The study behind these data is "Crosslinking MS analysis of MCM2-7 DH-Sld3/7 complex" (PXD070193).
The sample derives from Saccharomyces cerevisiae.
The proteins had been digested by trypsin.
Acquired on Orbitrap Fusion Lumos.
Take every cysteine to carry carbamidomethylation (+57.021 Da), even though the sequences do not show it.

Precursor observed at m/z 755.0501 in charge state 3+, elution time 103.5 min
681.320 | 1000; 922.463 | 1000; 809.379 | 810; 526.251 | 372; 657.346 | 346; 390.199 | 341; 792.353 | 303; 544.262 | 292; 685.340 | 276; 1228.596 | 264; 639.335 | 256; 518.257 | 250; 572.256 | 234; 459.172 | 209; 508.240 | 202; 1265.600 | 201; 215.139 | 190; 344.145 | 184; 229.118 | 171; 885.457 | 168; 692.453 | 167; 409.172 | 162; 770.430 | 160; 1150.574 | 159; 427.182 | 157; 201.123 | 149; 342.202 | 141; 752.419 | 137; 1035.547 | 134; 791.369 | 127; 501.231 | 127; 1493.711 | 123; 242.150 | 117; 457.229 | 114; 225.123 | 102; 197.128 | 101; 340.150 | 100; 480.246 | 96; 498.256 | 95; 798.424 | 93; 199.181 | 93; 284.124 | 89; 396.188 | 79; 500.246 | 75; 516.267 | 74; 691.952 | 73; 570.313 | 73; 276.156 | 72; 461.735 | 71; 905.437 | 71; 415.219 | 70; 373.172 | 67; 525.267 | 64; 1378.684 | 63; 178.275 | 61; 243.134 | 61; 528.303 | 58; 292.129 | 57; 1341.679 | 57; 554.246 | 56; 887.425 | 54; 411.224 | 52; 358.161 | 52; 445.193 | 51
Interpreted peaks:
276.156  y2
390.199  y3
518.257  y4
681.320  y5
809.379  y6
922.463  y7
461.735  y7++
1035.547  y8
1150.574  y9
1265.600  y10
1378.684  y11
1493.711  y12
243.134  b2
358.161  b3
445.193  b4
544.262  b5
657.346  b6
770.430  b7
885.457  b8
1228.596  b11
1341.679  b12
373.172  y3-NH3
500.246  y4-H2O
501.231  y4-NH3
791.369  y6-H2O
792.353  y6-NH3
396.188  y6-H2O++
905.437  y7-NH3
225.123  b2-H2O
340.150  b3-H2O
427.182  b4-H2O
526.251  b5-H2O
639.335  b6-H2O
752.419  b7-H2O
215.139  a2
516.267  a5
201.123  internal-LN[Deamidated]-CO
229.118  internal-LN[Deamidated]
242.150  internal-LQ
292.129  internal-QY
342.202  internal-IID
344.145  internal-DLD
415.219  internal-LN[Deamidated]SV
457.229  internal-IDLD
459.172  internal-DLDD
Top candidate: ELN[Deamidated]SVIIDLDDILQYQNEK
Conf.: 0.99
PTMs: deamidation on N3
Elemental formula: C99H159N23O37
Calculated monoisotopic mass: 2262.1267 Da
Mass error: +0.8 ppm
Cleavages seen: 16 of 18
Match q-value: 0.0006
Organism: Saccharomyces cerevisiae